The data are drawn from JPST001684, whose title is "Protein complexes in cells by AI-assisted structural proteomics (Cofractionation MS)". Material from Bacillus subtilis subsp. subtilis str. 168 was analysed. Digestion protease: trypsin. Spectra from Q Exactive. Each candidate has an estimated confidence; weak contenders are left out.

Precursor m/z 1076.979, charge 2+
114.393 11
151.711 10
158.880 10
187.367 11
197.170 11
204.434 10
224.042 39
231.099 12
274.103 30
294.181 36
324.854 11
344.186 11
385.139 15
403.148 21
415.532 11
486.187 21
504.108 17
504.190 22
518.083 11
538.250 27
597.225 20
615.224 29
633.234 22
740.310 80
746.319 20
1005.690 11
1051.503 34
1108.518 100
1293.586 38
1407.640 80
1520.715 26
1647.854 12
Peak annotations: [(294.18, "y2"), (538.25, "y4"), (740.31, "y6"), (1051.50, "y9"), (1108.52, "y10"), (1293.59, "y12"), (1407.64, "y13"), (1520.72, "y14"), (274.10, "b3"), (403.15, "b4"), (504.19, "b5"), (633.23, "b6"), (746.32, "b7"), (385.14, "b4-H2O"), (486.19, "b5-H2O"), (615.22, "b6-H2O"), (231.10, "int. ET")]
Proposed peptide: TGDETEINGQGPTISDEDFK
How sure: 99%
Explained intensity: 75% | Backbone bonds with an ion: 11 of 19 | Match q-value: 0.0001 | Protein: 1-phosphofructokinase (fruK, O31714) | Organism: Bacillus subtilis | Observed mass: 2151.943 Da